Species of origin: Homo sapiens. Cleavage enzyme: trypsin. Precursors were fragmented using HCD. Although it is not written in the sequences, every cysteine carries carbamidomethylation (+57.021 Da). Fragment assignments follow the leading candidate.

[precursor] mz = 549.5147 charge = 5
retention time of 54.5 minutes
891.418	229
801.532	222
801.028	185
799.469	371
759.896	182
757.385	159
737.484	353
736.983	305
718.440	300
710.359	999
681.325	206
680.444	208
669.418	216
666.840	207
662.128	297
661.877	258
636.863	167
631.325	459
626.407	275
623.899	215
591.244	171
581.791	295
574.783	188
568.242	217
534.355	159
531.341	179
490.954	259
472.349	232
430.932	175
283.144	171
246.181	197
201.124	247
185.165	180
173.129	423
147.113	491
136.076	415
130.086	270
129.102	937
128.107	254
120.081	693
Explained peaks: imm F 120.08 | y1-H2O 129.10 | y1-NH3 130.09 | imm Y 136.08 | y1 147.11 | a2 173.13 | b2 201.12 | y2 246.18 | y4 472.35 | y10++ 531.34 | y15+++ 534.36 | b5 591.24 | y12++ 623.90 | y17+++ 626.41 | y18+++ 669.42 | y13++ 680.44 | y19+++ 718.44 | y14++ 736.98 | y14++ isotope 737.48 | y21+++ 799.47 | y15++ 801.03 | y15++ isotope 801.53
Proposed peptide: VTM(ox)NEFEYLKLLGKGTFGKVILVK, 99%
Modifications: oxidation on M3
Protein: RAC-alpha serine/threonine-protein kinase (AKT1, P31749)
Species: Homo sapiens